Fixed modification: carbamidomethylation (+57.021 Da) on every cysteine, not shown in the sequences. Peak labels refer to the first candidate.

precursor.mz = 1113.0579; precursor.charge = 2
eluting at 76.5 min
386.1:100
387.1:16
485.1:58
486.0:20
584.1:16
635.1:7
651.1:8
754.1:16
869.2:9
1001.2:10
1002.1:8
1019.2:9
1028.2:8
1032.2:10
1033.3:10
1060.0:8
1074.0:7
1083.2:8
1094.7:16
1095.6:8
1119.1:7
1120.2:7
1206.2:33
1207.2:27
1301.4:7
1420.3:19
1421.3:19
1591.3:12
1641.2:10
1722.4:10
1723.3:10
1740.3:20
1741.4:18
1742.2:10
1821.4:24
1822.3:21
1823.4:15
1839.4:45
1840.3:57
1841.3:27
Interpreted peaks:
y4	386.1
y4 13C	387.1
y5	485.1
y5 13C	486.0
y6	584.1
b6	635.1
y8	754.1
y9	869.2
b10-H2O	1001.2
b10-H2O 13C	1002.1
b10	1019.2
y10	1032.2
y11	1119.1
y12	1206.2
y12 13C	1207.2
y14	1420.3
y14 13C	1421.3
Likeliest peptide: LTASFDGIDVSSYDGLVVPGGR - 0.90
PTMs: none | Elemental formula: C98H153N25O34 | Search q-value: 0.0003 | Precursor neutral mass: 2224.101 Da

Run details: Proteins were subjected to digestion with trypsin. Note that fragmentation was by CID. Fragment masses are of low resolution, good to about 0.5 m/z.